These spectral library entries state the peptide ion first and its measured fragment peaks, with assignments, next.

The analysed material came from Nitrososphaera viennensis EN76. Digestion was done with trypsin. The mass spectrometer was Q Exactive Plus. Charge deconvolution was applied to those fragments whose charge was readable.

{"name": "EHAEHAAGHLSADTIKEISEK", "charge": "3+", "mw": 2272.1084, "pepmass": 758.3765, "peakList": [[166.061,0.065],[167.092,0.065],[221.103,0.115],[239.116,0.055,"a2"],[249.098,0.565,"b2-18"],[250.082,0.046],[258.144,0.076,"y2-18"],[267.108,0.943,"b2"],[275.478,0.061],[276.155,0.074,"y2"],[299.062,0.274],[320.136,0.146,"b3-18"],[338.145,0.406,"b3"],[359.030,0.076],[363.187,0.513,"y3"],[409.179,0.038],[415.037,0.044],[447.703,0.328],[449.178,0.108,"b4-18"],[456.707,0.161],[461.700,0.266,"b9-18^2"],[467.188,0.167,"b4"],[470.704,0.268,"b9^2"],[476.269,0.194,"y4"],[527.246,0.084,"b10^2"],[586.239,0.059,"b5-18"],[587.305,0.040,"y5-18"],[604.255,0.057],[605.318,0.206,"y5"],[675.291,0.071,"b6"],[687.803,0.038],[696.815,0.038],[703.608,0.042],[705.313,0.046,"b14-18^2"],[733.411,0.245,"y6"],[746.341,0.075],[752.379,0.110,"p-18^3"],[785.334,0.075,"b8-18"],[904.478,0.084],[940.399,0.043,"b9"],[947.539,0.156,"y8"],[968.991,0.095],[1062.574,0.172,"y9"],[1133.603,0.190,"y10"],[1220.637,1.000,"y11"],[1317.703,0.037],[1333.723,0.276,"y12"],[2007.014,0.561,"y19"],[2255.100,0.240]]}
Estimated confidence: 99%

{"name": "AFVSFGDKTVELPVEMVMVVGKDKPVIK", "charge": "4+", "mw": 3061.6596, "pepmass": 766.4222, "peakList": [[219.113,0.500,"b2"],[260.197,0.056,"y2"],[290.131,0.130],[318.127,0.288],[318.181,0.097,"b3"],[326.171,0.178,"PVE internal"],[360.159,0.031,"VEM internal"],[405.213,0.044,"b4"],[431.213,0.089],[456.318,0.132,"y4"],[457.210,0.121,"PVEM internal"],[556.281,0.099,"PVEMV internal"],[584.412,0.145,"y5"],[607.368,0.034,"y11^2"],[630.309,0.050],[673.362,0.031],[687.319,0.121,"PVEMVM internal"],[699.445,0.056,"y6"],[717.349,0.034],[738.449,0.062],[743.397,0.045],[744.398,0.077],[777.378,0.049],[786.387,0.054],[815.439,0.107],[827.533,0.034,"y7"],[837.513,0.079],[864.409,0.115],[884.555,0.199,"y8"],[890.460,0.061],[915.834,0.089,"y25^3"],[916.186,0.064],[916.490,0.281],[935.466,0.033,"b9-18"],[949.524,0.083],[953.483,0.077],[963.478,0.046],[977.494,0.131],[983.627,0.239,"y9"],[1052.544,0.061,"b10"],[1056.109,0.032],[1067.631,0.045],[1076.562,0.073],[1082.703,0.078,"y10"],[1083.693,0.038],[1102.564,0.304],[1181.582,0.311,"b11"],[1213.735,0.210,"y11"],[1215.646,0.156],[1294.661,0.110,"b12"],[1302.662,0.033],[1312.807,0.065,"y12"],[1313.772,0.035],[1401.728,0.065],[1443.842,0.080,"y13"],[1572.889,0.262,"y14"],[1631.848,0.031],[1671.951,0.122,"y15"],[1769.008,1.000,"y16"],[1882.090,0.081,"y17"],[2011.133,0.109,"y18"],[2211.232,0.083,"y20"],[2658.468,0.047,"y24"],[2843.565,0.128]]}
Estimated confidence: 99%

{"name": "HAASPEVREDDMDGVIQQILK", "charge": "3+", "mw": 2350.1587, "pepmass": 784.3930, "peakList": [[181.108,0.384,"a2"],[201.124,0.074,"EV-28 internal"],[209.103,1.000,"b2"],[229.118,0.117,"EV internal"],[242.151,0.083,"IQ internal"],[242.186,0.072,"y2-18"],[244.166,0.139],[257.124,0.099,"QQ internal"],[260.197,0.338,"y2"],[262.130,0.172,"b3-18"],[280.140,0.095,"b3"],[286.140,0.332],[341.218,0.801,"VIQ internal"],[349.160,0.078,"b4-18"],[367.171,0.122,"b4"],[370.208,0.095,"IQQ internal"],[371.229,0.217],[373.280,0.099,"y3"],[399.224,0.125],[428.251,0.133],[501.340,0.075,"y4"],[546.757,0.038,"b10^2"],[585.837,0.100],[593.265,0.082,"b6"],[612.372,0.053,"y5-17"],[618.366,0.041],[629.400,0.078,"y5"],[670.891,0.067],[702.364,0.073],[742.482,0.044,"y6"],[755.811,0.149,"b14^2"],[809.490,0.073],[830.455,0.075],[898.577,0.103,"y8"],[899.569,0.051],[916.453,0.172],[987.491,0.187],[1028.551,0.050],[1042.571,0.625],[1104.678,0.423],[1116.533,0.340],[1141.636,0.039],[1144.639,0.109,"y10"],[1170.682,0.154],[1207.530,0.102,"b11"],[1210.670,0.052],[1228.680,0.145],[1245.504,0.065],[1247.569,0.152],[1340.779,0.041],[1401.601,0.046],[1453.603,0.077,"b13"],[1514.685,0.061],[1581.695,0.079,"a15"],[1609.694,0.524,"b15"],[1722.779,0.310,"b16"],[1758.907,0.109,"y15"],[1850.839,0.191,"b17"],[1978.906,0.304,"b18"],[1985.005,0.168,"y17"],[2072.037,0.158,"y18"],[2143.070,0.756,"y19"],[2214.111,0.520,"y20"],[2351.170,0.866,"p"]]}
Estimated confidence: 99%

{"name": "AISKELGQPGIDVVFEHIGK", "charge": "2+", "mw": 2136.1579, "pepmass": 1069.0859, "peakList": [[185.128,0.033,"b2"],[216.135,0.282,"SK internal"],[251.150,0.041,"HI internal"],[298.213,0.017],[317.219,0.035,"y3"],[362.132,0.018],[431.350,0.018],[454.278,0.161,"y4"],[458.263,0.020,"ISKE internal"],[511.287,0.198,"b5-18"],[513.251,0.021],[515.284,0.020],[529.297,0.187,"b5"],[539.282,0.026],[583.321,0.067,"y5"],[614.387,0.040,"a6"],[624.365,0.023,"b6-18"],[626.317,0.045],[640.324,0.018],[642.386,0.172,"b6"],[643.344,0.077],[699.402,0.057,"b7"],[716.429,0.040],[730.388,0.143,"y6"],[809.444,0.025,"b8-18"],[810.439,0.032,"b8-17"],[815.923,0.017],[827.462,0.354,"b8"],[829.458,0.027,"y7"],[910.973,0.040,"b17^2"],[928.517,0.133,"y8"],[977.027,0.032,"y18^2"],[994.490,0.056],[1043.553,0.093,"y9"],[1061.688,0.019],[1107.581,0.083],[1213.671,0.022,"y11"],[1292.687,0.063,"y12-18"],[1310.713,1.000,"y12"],[1365.741,0.033],[1495.786,0.400,"y14"],[1608.878,0.215,"y15"],[1683.899,0.058,"b16"],[1737.946,0.042],[2137.170,0.611,"p"]]}
Estimated confidence: 99%